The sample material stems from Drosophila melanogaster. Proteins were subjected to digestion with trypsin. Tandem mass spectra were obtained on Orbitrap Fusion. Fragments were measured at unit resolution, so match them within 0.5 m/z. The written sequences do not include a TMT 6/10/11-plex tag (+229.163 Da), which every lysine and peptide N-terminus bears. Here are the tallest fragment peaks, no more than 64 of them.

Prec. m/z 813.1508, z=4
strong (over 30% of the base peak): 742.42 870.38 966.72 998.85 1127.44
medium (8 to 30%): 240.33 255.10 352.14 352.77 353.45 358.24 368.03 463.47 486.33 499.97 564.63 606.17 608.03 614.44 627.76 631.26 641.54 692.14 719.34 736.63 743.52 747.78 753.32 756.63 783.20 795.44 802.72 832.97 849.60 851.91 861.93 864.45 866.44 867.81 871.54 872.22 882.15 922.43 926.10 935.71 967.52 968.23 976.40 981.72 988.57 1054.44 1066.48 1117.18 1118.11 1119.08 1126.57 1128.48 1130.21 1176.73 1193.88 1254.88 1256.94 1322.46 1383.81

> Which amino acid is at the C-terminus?
H, that is, histidine.

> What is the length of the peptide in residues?
24 residues.

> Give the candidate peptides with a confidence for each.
{"QQQQQQQQQQPHEQQQQQQQQPVH": "secure, 99%"}

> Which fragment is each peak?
{"255.10": "y2", "352.14": "y3", "358.24": "b1", "486.33": "b2", "614.44": "b3", "719.34": "y6-NH3", "742.42": "b4", "743.52": "b4 iso1", "753.32": "y12^2", "864.45": "y7", "870.38": "b5 or y14^2", "922.43": "y22^3", "998.85": "y16^2", "1126.57": "b7 or y18^2", "1193.88": "b17^2", "1254.88": "y20^2 or b8"}

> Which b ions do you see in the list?
b1, b2, b3, b4 and b17.

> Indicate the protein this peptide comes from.
Uncharacterized protein, isoform A (Dmel\CG17271, Q9VDI5), residues 258 to 281 (other genes whose proteins hold it: 1).

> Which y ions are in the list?
y2, y3, y7, y12, y16 and y22.